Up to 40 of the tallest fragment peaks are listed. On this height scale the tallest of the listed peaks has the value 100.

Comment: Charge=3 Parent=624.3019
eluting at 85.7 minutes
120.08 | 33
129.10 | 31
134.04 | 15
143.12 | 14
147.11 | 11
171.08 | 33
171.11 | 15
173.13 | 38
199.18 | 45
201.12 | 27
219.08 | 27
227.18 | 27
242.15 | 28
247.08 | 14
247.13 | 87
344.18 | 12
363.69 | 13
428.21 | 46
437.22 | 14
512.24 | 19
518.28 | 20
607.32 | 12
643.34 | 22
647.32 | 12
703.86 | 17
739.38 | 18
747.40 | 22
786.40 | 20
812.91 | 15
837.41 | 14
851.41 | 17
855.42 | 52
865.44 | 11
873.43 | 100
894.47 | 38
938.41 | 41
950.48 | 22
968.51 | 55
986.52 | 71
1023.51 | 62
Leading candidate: N(+0.98)MFALLNKPGYEEESK (confidence 90%)
Modifications: deamidation on N1
Elemental formula: C83H127N19O28S
Calculated monoisotopic mass: 1869.8819 Da
Error: +1.1 ppm
Matched intensity: 17%
Bonds covered: 6 of 15
Stretches of unproven order: N1-M2, L6-K8, P9-S15
Assignments:
120.08 | 33 [Imm-F]
129.10 | 31 [y1-H2O]
134.04 | 15 [none]
143.12 | 14 [none]
147.11 | 11 [y1]
171.08 | 33 [none]
171.11 | 15 [none]
173.13 | 38 [none]
199.18 | 45 [none]
201.12 | 27 [none]
219.08 | 27 [a2]
227.18 | 27 [none]
242.15 | 28 [none]
247.08 | 14 [none]
247.13 | 87 [none]
344.18 | 12 [none]
363.69 | 13 [none]
428.21 | 46 [none]
437.22 | 14 [none]
512.24 | 19 [none]
518.28 | 20 [none]
607.32 | 12 [none]
643.34 | 22 [none]
647.32 | 12 [y11^2]
703.86 | 17 [y12^2]
739.38 | 18 [y13^2]
747.40 | 22 [none]
786.40 | 20 [none]
812.91 | 15 [y14^2]
837.41 | 14 [none]
851.41 | 17 [none]
855.42 | 52 [none]
865.44 | 11 [none]
873.43 | 100 [none]
894.47 | 38 [none]
938.41 | 41 [y8]
950.48 | 22 [none]
968.51 | 55 [none]
986.52 | 71 [none]
1023.51 | 62 [none]

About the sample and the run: Digested with trypsin. Instrument = Orbitrap Exploris 480; fragmentation = HCD.